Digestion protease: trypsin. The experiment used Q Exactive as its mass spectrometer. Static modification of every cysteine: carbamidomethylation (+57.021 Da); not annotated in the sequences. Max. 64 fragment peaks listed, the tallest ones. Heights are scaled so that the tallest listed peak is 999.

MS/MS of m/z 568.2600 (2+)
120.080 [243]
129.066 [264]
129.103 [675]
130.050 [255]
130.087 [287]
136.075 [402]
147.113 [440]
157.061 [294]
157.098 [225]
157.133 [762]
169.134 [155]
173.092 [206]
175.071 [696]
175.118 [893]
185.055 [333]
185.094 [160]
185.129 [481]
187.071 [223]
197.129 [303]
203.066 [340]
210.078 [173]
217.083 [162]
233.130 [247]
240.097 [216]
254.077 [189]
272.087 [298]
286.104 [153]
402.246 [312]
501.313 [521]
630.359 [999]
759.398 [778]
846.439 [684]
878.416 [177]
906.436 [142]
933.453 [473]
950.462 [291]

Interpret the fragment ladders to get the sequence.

Precursor (2+) at m/z 568.2600: neutral mass 1134.505 Da.

The y-ion series, read from the C-terminus, with a start of 19.018 (water plus a proton):
y1 175.118: +156.100 = R
y3 402.246: +227.128 = possibly A + R, or L/I + N, or Q + V
y4 501.313: +99.067 = V
y5 630.359: +129.046 = E
y6 759.398: +129.039 = E
y7 846.439: +87.041 = S
y8 933.453: +87.014 = S
Difference between MH+ and the last y ion: 202.06 = possibly A + M, or D + S

Reading, N- to C-terminus: [202.06]SSEEV[227.128]R (unresolved stretches are given as masses).

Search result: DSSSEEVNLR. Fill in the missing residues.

DS weighs 202.059, for the gap of 202.06.
NL weighs 227.127, for the gap of 227.128.
The whole peptide comes to 1134.515 Da, against 1134.505 measured.

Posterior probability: 90%
Fragment ions: 175.071 [a2], 175.118 [y1], 185.055 [b2-H2O], 203.066 [b2], 217.083 [internal-SE], 272.087 [b3-H2O], 402.246 [y3], 501.313 [y4], 630.359 [y5], 759.398 [y6], 846.439 [y7], 933.453 [y8]